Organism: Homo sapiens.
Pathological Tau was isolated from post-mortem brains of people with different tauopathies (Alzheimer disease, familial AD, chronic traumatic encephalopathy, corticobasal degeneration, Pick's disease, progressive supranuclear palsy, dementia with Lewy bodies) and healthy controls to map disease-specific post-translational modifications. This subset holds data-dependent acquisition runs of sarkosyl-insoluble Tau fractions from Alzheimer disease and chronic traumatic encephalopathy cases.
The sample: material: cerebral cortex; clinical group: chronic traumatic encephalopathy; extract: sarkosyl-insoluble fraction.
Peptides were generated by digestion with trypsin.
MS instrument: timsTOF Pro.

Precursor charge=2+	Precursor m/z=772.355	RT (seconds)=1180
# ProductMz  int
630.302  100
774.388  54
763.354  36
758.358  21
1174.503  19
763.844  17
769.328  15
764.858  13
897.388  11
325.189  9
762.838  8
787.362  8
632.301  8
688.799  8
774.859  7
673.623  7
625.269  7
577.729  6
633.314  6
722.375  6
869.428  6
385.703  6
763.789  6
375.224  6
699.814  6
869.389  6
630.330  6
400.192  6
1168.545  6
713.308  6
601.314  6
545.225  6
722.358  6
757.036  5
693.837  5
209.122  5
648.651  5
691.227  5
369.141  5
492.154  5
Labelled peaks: y5+ at 630.302; y6+ at 758.358; y9+ at 1174.503; y7-NH3+ at 869.389; y11-NH3++ at 699.814; b6-NH3+ at 769.328; b7-NH3+ at 897.388; precursor-H2O++ at 763.354; precursor-NH3++ at 763.844
Top candidate: QQIC[+71.0371]NQQPPC[+71.0371]SR, 90%
Modified residues: propionamide on C4 and propionamide on C10
Formula: C61H102N22O21S2
Theoretical neutral mass: 1542.7031 Da
Explained intensity: 48%
Cleavages seen: 3 of 11
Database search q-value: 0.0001
Protein: Zinc finger CCCH-type antiviral protein 1 (ZC3HAV1, Q7Z2W4)
Species: Homo sapiens
Order not fixed by the main ion series: Q1-I3, C4-Q6, P8-R12